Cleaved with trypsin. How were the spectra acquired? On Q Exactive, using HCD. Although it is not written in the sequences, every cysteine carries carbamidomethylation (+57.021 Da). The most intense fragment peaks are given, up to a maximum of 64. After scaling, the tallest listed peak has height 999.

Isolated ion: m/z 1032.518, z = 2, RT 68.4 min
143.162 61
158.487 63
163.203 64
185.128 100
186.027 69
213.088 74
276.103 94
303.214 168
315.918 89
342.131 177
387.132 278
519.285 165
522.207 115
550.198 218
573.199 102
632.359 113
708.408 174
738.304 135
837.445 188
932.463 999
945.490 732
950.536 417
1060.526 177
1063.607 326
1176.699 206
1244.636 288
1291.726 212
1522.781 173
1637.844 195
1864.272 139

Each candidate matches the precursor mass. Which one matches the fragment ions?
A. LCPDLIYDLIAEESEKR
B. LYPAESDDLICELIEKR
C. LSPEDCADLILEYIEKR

Answer: C, LSPEDCADLILEYIEKR. Matched b and y ions: 2 for A, 1 for B and 10 for C.

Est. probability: 99%
Fragment ions:
303.214,y2
342.131,int. PED
519.285,int. ILEY
573.199,int. PEDCA
708.408,y5
837.445,y6
932.463,y15(2+)
950.536,y7
1063.607,y8
1176.699,y9
1291.726,y10
1522.781,y12
1637.844,y13